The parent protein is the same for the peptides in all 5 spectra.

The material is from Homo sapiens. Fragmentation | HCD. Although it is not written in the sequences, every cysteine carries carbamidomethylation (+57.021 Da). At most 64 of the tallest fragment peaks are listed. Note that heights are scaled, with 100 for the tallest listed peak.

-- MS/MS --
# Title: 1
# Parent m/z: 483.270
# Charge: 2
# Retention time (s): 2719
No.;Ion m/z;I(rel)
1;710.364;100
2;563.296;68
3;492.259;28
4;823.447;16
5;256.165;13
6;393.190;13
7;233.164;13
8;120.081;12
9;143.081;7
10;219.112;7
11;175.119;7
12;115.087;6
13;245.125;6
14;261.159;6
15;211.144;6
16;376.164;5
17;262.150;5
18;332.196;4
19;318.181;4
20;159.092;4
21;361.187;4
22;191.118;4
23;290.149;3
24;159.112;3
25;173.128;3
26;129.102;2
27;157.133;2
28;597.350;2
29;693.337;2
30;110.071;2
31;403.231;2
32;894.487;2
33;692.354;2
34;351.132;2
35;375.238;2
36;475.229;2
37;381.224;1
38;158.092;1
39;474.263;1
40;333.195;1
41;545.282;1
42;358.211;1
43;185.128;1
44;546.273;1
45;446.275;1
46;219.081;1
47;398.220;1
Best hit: AAIFAVMSR
Chance of being right: 90%
Explained peaks: 175.119 y(1); 262.150 y(2); 393.190 y(3); 492.259 y(4); 563.296 y(5); 710.364 y(6); 823.447 y(7); 894.487 y(8); 143.081 b(2); 256.165 b(3); 403.231 b(4); 158.092 y(1)-NH3; 245.125 y(2)-NH3; 376.164 y(3)-NH3; 475.229 y(4)-NH3; 545.282 y(5)-H2O; 546.273 y(5)-NH3; 692.354 y(6)-H2O; 693.337 y(6)-NH3; 115.087 a(2); 375.238 a(4); 157.133 int. AI-CO; 185.128 int. AI; 191.118 int. FA-CO; 219.081 int. MS; 219.112 int. FA; 233.164 int. IF-CO; 261.159 int. IF; 318.181 int. FAV; 332.196 int. AIF; 120.081 immonium F

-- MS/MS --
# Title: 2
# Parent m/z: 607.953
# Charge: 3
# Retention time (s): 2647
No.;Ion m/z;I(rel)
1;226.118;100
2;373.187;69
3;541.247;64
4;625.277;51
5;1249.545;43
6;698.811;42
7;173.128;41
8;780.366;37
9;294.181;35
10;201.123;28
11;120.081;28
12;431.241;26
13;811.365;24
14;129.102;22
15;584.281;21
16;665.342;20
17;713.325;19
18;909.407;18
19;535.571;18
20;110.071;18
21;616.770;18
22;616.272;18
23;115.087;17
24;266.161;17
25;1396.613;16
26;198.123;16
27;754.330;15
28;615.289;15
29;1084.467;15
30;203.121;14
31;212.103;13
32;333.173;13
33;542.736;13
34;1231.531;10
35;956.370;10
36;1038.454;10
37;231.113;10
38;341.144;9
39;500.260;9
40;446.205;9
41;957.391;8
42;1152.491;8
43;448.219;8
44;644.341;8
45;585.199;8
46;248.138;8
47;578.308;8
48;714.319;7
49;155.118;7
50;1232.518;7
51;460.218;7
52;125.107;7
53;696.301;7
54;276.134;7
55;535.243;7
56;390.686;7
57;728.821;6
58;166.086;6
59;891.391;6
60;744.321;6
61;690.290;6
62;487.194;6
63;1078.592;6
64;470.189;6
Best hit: LSPQFPNEEDSFHKF
Chance of being right: 99%
Explained peaks: 166.086 y(1); 294.181 y(2); 431.241 y(3); 578.308 y(4); 665.342 y(5); 333.173 y(5)++; 780.366 y(6); 390.686 y(6)++; 909.407 y(7); 1038.454 y(8); 1152.491 y(9); 1249.545 y(10); 625.277 y(10)++; 1396.613 y(11); 698.811 y(11)++; 811.365 y(13)++; 541.247 y(13)+++; 201.123 b(2); 891.391 y(7)-H2O; 446.205 y(7)-H2O++; 1231.531 y(10)-H2O; 1232.518 y(10)-NH3; 616.272 y(10)-H2O++; 616.770 y(10)-NH3++; 754.330 y(12)-NH3++; 173.128 a(2); 198.123 int. PQ-CO; 212.103 int. PN; 226.118 int. PQ; 248.138 int. QF-CO; 266.161 int. HK; 276.134 int. QF; 341.144 int. PNE; 373.187 int. PQF; 460.218 int. SPQF; 470.189 int. PNEE; 487.194 int. DSFH; 500.260 int. SFHK; 584.281 int. PQFPN; 713.325 int. PQFPNE; 110.071 immonium H; 120.081 immonium F

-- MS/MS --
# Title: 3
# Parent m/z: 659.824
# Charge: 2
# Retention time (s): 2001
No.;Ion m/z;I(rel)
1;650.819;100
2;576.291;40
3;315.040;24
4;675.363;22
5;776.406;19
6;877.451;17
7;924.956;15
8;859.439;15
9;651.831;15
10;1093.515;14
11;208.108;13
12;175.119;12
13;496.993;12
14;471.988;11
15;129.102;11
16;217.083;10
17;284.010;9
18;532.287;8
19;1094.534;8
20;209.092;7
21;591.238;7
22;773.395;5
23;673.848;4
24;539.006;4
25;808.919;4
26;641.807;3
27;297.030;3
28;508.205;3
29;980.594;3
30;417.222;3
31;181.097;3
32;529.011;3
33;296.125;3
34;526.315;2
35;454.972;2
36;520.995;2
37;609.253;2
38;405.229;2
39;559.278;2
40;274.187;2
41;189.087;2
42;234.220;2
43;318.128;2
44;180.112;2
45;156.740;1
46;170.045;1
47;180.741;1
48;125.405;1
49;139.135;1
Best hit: QPSETTVGNMVR
Chance of being right: 99%
Explained peaks: 175.119 y(1); 274.187 y(2); 405.229 y(3); 576.291 y(5); 675.363 y(6); 776.406 y(7); 877.451 y(8); 1093.515 y(10); 859.439 y(8)-H2O; 208.108 b(2)-H2O; 209.092 b(2)-NH3; 296.125 b(3)-NH3; 650.819 precursor-H2O++; 189.087 int. SE-CO; 217.083 int. SE; 318.128 int. SET

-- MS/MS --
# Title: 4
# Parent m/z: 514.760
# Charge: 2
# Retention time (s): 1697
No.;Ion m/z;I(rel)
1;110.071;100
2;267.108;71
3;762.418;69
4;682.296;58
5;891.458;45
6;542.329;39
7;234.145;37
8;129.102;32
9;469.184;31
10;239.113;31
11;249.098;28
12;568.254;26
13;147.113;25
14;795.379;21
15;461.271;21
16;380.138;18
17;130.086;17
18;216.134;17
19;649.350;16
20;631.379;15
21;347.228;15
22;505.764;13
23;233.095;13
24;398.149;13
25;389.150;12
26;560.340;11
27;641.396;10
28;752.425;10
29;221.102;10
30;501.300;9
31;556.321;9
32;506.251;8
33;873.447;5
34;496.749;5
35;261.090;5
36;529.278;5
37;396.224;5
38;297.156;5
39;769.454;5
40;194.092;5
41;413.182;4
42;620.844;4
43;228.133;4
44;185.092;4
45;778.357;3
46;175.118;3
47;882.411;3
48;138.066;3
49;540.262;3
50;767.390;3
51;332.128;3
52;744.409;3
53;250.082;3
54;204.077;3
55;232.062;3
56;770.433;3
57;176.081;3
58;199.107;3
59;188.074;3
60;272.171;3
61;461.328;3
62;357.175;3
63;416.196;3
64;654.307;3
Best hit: HEMAVNLSK
Chance of being right: 90%
Explained peaks: 147.113 y(1); 234.145 y(2); 347.228 y(3); 461.271 y(4); 560.340 y(5); 631.379 y(6); 762.418 y(7); 891.458 y(8); 267.108 b(2); 398.149 b(3); 469.184 b(4); 568.254 b(5); 682.296 b(6); 795.379 b(7); 882.411 b(8); 129.102 y(1)-H2O; 130.086 y(1)-NH3; 216.134 y(2)-H2O; 542.329 y(5)-H2O; 744.409 y(7)-H2O; 873.447 y(8)-H2O; 249.098 b(2)-H2O; 380.138 b(3)-H2O; 778.357 b(7)-NH3; 239.113 a(2); 540.262 a(5); 767.390 a(7); 506.251 precursor-NH3++; 228.133 int. NL; 233.095 int. EM-CO; 261.090 int. EM; 332.128 int. EMA; 416.196 int. MAVN; 110.071 immonium H

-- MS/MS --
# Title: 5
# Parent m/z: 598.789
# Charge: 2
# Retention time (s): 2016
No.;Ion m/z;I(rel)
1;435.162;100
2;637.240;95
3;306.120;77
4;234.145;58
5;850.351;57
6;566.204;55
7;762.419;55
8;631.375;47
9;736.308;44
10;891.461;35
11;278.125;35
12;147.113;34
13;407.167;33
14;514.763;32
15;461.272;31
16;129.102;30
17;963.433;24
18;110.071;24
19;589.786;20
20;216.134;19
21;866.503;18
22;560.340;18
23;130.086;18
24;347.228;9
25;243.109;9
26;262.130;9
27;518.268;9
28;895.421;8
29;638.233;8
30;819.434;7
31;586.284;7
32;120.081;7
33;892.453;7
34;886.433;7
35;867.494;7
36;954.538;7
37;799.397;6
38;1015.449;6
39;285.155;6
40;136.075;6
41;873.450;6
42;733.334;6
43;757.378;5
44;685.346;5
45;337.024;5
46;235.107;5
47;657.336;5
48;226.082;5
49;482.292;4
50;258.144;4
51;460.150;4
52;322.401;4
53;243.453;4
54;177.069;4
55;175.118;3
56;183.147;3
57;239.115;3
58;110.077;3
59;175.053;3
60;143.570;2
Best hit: [Gln->pyro-Glu]-QGHEMAVNLSK
Chance of being right: 99%
Explained peaks: 147.113 y(1); 234.145 y(2); 347.228 y(3); 461.272 y(4); 560.340 y(5); 631.375 y(6); 762.419 y(7); 891.461 y(8); 514.763 y(9)++; 306.120 b(3); 435.162 b(4); 566.204 b(5); 637.240 b(6); 736.308 b(7); 850.351 b(8); 963.433 b(9); 129.102 y(1)-H2O; 130.086 y(1)-NH3; 216.134 y(2)-H2O; 873.450 y(8)-H2O; 278.125 a(3); 407.167 a(4); 589.786 precursor-H2O++; 285.155 int. AVN; 110.071 immonium H

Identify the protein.
Translation initiation factor eIF2B subunit beta (EIF2B2, P49770).

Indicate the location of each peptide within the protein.
QPSETTVGNMVR (72-83), QGHEMAVNLSK (199-209), HEMAVNLSK (201-209), AAIFAVMSR (220-228), LSPQFPNEEDSFHKF (274-288).

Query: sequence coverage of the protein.
13% of the sequence (47 out of 351 residues).